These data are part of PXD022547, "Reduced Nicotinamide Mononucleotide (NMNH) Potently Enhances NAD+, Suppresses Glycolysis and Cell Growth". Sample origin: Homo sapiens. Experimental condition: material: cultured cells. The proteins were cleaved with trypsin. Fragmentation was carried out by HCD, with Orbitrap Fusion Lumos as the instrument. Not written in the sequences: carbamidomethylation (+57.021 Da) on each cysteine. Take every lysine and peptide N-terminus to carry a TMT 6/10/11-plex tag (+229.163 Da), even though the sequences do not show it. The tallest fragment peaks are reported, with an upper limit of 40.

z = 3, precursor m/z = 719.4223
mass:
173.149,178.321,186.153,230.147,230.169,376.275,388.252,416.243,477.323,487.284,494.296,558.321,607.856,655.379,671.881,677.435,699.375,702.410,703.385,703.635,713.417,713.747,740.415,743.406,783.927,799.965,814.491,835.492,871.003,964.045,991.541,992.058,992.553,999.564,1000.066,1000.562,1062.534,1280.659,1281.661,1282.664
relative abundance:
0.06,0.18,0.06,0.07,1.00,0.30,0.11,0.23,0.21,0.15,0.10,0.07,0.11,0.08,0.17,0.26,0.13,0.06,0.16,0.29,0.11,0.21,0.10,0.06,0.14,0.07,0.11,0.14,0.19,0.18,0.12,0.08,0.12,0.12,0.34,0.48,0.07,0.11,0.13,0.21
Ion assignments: [(376.275, "y1 +K"), (477.323, "y2 +T"), (677.435, "y4 +SI"), (814.491, "y5 +H"), (799.965, "y10++"), (835.492, "y11++ +A"), (871.003, "y12++ +A"), (416.243, "b1 +W"), (487.284, "b2 +A"), (558.321, "b3 +A"), (743.406, "b5 +GQ"), (607.856, "b7++ +NK"), (671.881, "b8++ +Q"), (740.415, "b9++ +H"), (783.927, "b10++ +S"), (388.252, "a1"), (713.417, "precursor-H2O+++"), (713.747, "precursor-NH3+++"), (230.169, "cleaved tag")]
Sequence: WAAGQNKQHSITK
Estimated probability: 99%
Modified residues: only the fixed ones
Formula: C88[13C]12H161N24[15N]3O25
Bonds covered: 10 of 12
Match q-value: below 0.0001
Species: Homo sapiens
Order taken from the database: G4-Q5, N6-K7